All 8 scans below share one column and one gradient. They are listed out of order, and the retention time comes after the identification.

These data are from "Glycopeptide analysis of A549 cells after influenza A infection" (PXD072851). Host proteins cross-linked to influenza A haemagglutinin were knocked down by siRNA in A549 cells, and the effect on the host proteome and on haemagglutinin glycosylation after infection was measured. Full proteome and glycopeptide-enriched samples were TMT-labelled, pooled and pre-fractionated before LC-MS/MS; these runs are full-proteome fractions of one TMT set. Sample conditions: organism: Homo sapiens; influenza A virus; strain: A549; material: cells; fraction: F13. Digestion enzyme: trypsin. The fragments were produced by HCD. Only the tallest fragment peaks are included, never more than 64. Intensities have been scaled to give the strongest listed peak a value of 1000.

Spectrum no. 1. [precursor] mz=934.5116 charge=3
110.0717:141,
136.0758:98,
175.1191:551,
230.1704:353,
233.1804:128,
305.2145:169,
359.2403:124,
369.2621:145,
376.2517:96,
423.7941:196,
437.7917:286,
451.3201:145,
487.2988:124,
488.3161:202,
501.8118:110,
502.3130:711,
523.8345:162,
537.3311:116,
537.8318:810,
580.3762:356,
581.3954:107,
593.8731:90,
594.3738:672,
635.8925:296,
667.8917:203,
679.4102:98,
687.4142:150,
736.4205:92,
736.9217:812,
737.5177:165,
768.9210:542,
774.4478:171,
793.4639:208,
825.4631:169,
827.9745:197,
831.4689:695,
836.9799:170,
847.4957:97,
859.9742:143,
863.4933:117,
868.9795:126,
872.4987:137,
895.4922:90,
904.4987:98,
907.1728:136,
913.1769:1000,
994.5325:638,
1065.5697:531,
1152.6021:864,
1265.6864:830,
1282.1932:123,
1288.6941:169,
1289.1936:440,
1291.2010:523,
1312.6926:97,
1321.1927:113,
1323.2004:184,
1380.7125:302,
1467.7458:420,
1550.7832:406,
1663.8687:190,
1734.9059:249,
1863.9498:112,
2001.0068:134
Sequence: (tmtpro)-K(tmtpro)HEALM(ox)SDLSAYGSSIQALR, 0.99
Fragment matches: 110.0717 (imm. H), 136.0758 (imm. Y), 175.1191 (y(1)), 305.2145 (cleaved tag), 359.2403 (y(3)), 369.2621 (b(1)++), 437.7917 (b(2)++), 487.2988 (y(4)), 502.3130 (b(3)++), 537.8318 (b(4)++), 594.3738 (b(5)++), 667.8917 (b(6)++), 687.4142 (y(6)), 737.5177 (b(1)), 768.9210 (b(8)++), 774.4478 (y(7)), 825.4631 (b(9)++), 831.4689 (y(8)), 859.9742 (b(10)-H2O++), 868.9795 (b(10)++), 895.4922 (b(11)-H2O++), 904.4987 (b(11)++), 913.1769 (precursor-CH4SO+++), 994.5325 (y(9)), 1065.5697 (y(10)), 1152.6021 (y(11)), 1265.6864 (y(12)), 1380.7125 (y(13)), 1467.7458 (y(14)), 1550.7832 (y(15)-CH4SO), 1663.8687 (y(16)-CH4SO), 1734.9059 (y(17)-CH4SO), 1863.9498 (y(18)-CH4SO), 2001.0068 (y(19)-CH4SO)
Elution time: 67.1 minutes

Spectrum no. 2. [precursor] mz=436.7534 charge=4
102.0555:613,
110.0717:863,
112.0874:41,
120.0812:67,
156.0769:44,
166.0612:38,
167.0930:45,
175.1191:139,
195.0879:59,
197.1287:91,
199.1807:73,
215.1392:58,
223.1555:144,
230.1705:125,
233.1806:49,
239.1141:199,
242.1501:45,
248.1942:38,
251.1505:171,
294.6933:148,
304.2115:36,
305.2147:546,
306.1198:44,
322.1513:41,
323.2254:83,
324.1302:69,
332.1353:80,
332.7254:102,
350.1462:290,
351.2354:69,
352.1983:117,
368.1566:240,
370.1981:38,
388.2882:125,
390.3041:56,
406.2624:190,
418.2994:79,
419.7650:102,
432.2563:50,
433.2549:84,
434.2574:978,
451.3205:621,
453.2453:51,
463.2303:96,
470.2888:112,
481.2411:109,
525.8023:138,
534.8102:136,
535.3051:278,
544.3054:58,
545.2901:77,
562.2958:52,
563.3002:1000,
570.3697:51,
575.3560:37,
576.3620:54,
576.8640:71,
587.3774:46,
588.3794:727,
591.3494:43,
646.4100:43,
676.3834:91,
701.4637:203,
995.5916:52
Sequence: (tmtpro)-EEIETHLHK(tmtpro), 0.99
Fragment matches: 102.0555 (imm. E), 110.0717 (imm. H), 223.1555 (internal HL-CO), 239.1141 (internal TH), 251.1505 (internal HL), 294.6933 (y(2)++), 305.2147 (cleaved tag), 350.1462 (internal ETH-H2O), 351.2354 (y(3)++), 352.1983 (internal THL), 368.1566 (internal ETH), 406.2624 (a(1)), 419.7650 (y(4)++), 434.2574 (b(1)), 451.3205 (y(1)), 470.2888 (y(5)++), 481.2411 (internal IETH), 525.8023 (y(6)-H2O++), 534.8102 (y(6)++), 535.3051 (a(2)), 545.2901 (b(2)-H2O), 563.3002 (b(2)), 570.3697 (y(2)-H2O), 588.3794 (y(2)), 591.3494 (y(7)++), 676.3834 (b(3)), 701.4637 (y(3))
Elution time: 38.8 minutes

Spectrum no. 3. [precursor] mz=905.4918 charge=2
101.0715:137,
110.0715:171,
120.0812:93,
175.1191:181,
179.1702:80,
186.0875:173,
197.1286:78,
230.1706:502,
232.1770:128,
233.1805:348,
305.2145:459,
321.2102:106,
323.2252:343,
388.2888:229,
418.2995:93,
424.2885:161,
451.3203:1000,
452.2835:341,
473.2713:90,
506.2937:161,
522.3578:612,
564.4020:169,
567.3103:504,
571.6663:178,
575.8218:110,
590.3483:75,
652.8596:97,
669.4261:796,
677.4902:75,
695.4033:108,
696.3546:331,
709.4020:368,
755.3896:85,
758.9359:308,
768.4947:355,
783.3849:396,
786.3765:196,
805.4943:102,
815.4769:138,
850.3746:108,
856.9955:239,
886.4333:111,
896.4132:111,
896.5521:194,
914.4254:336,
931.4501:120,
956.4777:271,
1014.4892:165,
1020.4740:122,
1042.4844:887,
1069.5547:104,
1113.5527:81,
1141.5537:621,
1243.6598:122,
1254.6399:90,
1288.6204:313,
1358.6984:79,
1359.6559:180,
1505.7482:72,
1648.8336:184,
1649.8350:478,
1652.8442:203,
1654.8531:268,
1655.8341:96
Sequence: (tmtpro)-FDESMQVFAK(tmtpro), 0.99
Fragment matches: 101.0715 (imm. Q), 120.0812 (imm. F), 305.2145 (cleaved tag), 424.2885 (a(1)), 451.3203 (y(1)), 452.2835 (b(1)), 522.3578 (y(2)), 567.3103 (b(2)), 669.4261 (y(3)), 696.3546 (b(3)), 755.3896 (a(4)), 768.4947 (y(4)), 783.3849 (b(4)), 886.4333 (a(5)), 896.4132 (b(5)-H2O), 896.5521 (y(5)), 914.4254 (b(5)), 1014.4892 (a(6)), 1042.4844 (b(6)), 1113.5527 (a(7)), 1141.5537 (b(7)), 1243.6598 (y(8)), 1288.6204 (b(8)), 1358.6984 (y(9)), 1359.6559 (b(9))
Elution time: 90.7 minutes

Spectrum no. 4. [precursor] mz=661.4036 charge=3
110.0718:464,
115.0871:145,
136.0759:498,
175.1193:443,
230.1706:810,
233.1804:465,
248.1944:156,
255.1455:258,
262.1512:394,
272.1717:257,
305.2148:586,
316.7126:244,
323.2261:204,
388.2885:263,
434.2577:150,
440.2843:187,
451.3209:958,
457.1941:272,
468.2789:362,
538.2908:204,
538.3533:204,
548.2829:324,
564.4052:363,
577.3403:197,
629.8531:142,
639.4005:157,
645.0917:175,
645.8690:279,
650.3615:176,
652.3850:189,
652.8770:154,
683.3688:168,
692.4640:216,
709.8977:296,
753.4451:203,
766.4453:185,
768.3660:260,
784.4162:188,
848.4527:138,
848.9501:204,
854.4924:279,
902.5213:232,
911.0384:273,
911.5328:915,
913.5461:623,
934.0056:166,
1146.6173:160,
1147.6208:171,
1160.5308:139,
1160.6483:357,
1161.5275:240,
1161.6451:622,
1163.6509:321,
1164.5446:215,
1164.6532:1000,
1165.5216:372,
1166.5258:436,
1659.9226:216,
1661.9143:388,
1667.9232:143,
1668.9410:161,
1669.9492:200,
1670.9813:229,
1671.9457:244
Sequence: (tmtpro)-EK(tmtpro)EASHQLK(tmtpro), 0.95
Fragment matches: 110.0718 (imm. H), 305.2148 (cleaved tag), 434.2577 (b(1)), 451.3209 (y(1)), 564.4052 (y(2)), 577.3403 (b(5)++), 645.8690 (b(6)++), 692.4640 (y(3)), 709.8977 (b(7)++), 766.4453 (b(8)++)
Elution time: 23.2 minutes

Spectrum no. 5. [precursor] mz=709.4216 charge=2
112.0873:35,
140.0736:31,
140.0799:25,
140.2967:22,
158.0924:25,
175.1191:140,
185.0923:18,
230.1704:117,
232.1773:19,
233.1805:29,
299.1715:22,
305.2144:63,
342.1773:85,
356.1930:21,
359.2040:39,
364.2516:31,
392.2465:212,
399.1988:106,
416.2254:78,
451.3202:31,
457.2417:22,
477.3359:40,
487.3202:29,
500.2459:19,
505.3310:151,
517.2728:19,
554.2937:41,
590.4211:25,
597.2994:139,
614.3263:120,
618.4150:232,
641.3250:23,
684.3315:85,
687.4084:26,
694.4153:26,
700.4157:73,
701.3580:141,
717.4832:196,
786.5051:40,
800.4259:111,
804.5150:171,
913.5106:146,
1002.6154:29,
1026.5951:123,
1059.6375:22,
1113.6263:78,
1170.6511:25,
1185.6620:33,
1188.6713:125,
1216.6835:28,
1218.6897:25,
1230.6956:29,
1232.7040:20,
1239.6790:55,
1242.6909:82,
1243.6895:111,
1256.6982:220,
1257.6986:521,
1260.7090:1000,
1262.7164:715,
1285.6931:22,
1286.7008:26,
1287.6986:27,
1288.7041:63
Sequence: (tmtpro)-SILVSPTGPSR, 0.99
Fragment matches: 112.0873 (imm. R-NH3), 158.0924 (y(1)-NH3), 175.1191 (y(1)), 185.0923 (internal SP), 305.2144 (cleaved tag), 342.1773 (y(3)-NH3), 359.2040 (y(3)), 364.2516 (a(1)), 392.2465 (b(1)), 399.1988 (y(4)-NH3), 416.2254 (y(4)), 477.3359 (a(2)), 487.3202 (b(2)-H2O), 500.2459 (y(5)-NH3), 505.3310 (b(2)), 517.2728 (y(5)), 590.4211 (a(3)), 597.2994 (y(6)-NH3), 614.3263 (y(6)), 618.4150 (b(3)), 684.3315 (y(7)-NH3), 700.4157 (precursor-H2O++), 701.3580 (y(7)), 717.4832 (b(4)), 786.5051 (b(5)-H2O), 800.4259 (y(8)), 804.5150 (b(5)), 913.5106 (y(9)), 1002.6154 (b(7)), 1026.5951 (y(10)), 1059.6375 (b(8))
Elution time: 52.7 minutes

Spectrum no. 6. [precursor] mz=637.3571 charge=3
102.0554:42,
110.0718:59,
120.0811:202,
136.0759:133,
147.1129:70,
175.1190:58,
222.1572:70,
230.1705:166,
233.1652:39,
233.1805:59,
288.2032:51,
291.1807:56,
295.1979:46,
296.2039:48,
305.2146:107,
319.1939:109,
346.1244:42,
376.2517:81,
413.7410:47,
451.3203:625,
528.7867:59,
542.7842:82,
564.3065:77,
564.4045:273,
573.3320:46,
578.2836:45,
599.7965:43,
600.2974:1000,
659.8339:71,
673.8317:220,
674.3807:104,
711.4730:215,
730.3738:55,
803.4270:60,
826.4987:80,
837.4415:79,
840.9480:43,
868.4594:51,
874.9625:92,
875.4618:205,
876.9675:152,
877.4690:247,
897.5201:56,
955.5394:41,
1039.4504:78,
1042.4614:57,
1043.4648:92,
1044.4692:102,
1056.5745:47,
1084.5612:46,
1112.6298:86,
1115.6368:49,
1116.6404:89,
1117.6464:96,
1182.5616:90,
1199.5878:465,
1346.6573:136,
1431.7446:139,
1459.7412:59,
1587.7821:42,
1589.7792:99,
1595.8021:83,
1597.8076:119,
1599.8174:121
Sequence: (tmtpro)-RETYTEDFIK(tmtpro), 0.99
Fragment matches: 102.0554 (imm. E), 120.0811 (imm. F), 136.0759 (imm. Y), 305.2146 (cleaved tag), 346.1244 (internal TED), 451.3203 (y(1)), 542.7842 (b(6)++), 564.4045 (y(2)), 573.3320 (b(2)-NH3), 600.2974 (b(7)++), 673.8317 (b(8)++), 674.3807 (b(3)-NH3), 711.4730 (y(3)), 730.3738 (b(9)++), 826.4987 (y(4)), 837.4415 (b(4)-NH3), 955.5394 (y(5)), 1084.5612 (b(6)), 1182.5616 (b(7)-NH3), 1199.5878 (b(7)), 1346.6573 (b(8)), 1431.7446 (y(9)-H2O), 1459.7412 (b(9))
Elution time: 58.5 minutes

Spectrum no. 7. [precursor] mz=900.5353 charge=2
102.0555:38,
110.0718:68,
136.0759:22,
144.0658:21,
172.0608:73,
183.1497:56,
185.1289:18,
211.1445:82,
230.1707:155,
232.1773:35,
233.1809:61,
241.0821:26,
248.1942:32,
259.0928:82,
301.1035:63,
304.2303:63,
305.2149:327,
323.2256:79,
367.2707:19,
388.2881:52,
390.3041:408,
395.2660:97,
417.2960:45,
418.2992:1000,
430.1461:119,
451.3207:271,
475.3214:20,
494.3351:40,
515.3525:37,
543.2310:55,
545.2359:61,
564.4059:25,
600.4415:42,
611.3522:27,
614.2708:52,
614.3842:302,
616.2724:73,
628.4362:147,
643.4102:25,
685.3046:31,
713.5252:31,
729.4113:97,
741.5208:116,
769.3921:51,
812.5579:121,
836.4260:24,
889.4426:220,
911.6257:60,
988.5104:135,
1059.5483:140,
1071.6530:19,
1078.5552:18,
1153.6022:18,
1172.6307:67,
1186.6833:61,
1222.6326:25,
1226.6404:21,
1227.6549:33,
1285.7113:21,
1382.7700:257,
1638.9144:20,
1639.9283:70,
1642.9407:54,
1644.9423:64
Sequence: (tmtpro)-LPLLAVC(cam)DYK(tmtpro), 0.99
Fragment matches: 136.0759 (imm. Y), 183.1497 (internal PL-CO), 185.1289 (internal LA), 211.1445 (internal PL), 305.2149 (cleaved tag), 390.3041 (a(1)), 395.2660 (internal PLLA), 418.2992 (b(1)), 451.3207 (y(1)), 494.3351 (internal PLLAV), 515.3525 (b(2)), 600.4415 (a(3)), 614.3842 (y(2)), 628.4362 (b(3)), 713.5252 (a(4)), 729.4113 (y(3)), 741.5208 (b(4)), 812.5579 (b(5)), 889.4426 (y(4)), 911.6257 (b(6)), 988.5104 (y(5)), 1059.5483 (y(6)), 1071.6530 (b(7)), 1172.6307 (y(7)), 1186.6833 (b(8)), 1285.7113 (y(8)), 1382.7700 (y(9))
Elution time: 110.4 minutes

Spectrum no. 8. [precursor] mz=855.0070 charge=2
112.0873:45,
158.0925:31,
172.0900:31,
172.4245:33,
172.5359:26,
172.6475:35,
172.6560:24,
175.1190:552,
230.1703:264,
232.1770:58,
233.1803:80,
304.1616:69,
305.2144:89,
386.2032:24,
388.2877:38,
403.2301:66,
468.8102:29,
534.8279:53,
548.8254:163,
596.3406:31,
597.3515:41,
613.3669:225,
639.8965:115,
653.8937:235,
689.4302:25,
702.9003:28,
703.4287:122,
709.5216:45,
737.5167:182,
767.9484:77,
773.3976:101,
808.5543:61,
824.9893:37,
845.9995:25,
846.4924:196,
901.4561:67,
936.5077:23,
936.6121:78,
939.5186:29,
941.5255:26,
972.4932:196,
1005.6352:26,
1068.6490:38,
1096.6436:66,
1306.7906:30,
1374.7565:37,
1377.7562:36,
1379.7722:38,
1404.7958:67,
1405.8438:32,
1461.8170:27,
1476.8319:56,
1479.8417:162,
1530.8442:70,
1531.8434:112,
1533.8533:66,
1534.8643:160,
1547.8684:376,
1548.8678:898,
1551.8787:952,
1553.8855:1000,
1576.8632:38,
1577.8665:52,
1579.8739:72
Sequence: (tmtpro)-K(tmtpro)AQC(cam)PIVER, 0.99
Fragment matches: 112.0873 (imm. R-NH3), 158.0925 (y(1)-NH3), 175.1190 (y(1)), 304.1616 (y(2)), 305.2144 (cleaved tag), 386.2032 (y(3)-NH3), 403.2301 (y(3)), 548.8254 (b(4)++), 596.3406 (y(5)-NH3), 597.3515 (b(5)++), 613.3669 (y(5)), 653.8937 (b(6)++), 703.4287 (b(7)++), 709.5216 (a(1)), 737.5167 (b(1)), 767.9484 (b(8)++), 773.3976 (y(6)), 808.5543 (b(2)), 845.9995 (precursor-H2O++), 846.4924 (precursor-NH3++), 901.4561 (y(7)), 936.6121 (b(3)), 972.4932 (y(8)), 1068.6490 (a(4)), 1096.6436 (b(4)), 1306.7906 (b(6)), 1405.8438 (b(7))
Elution time: 27.2 minutes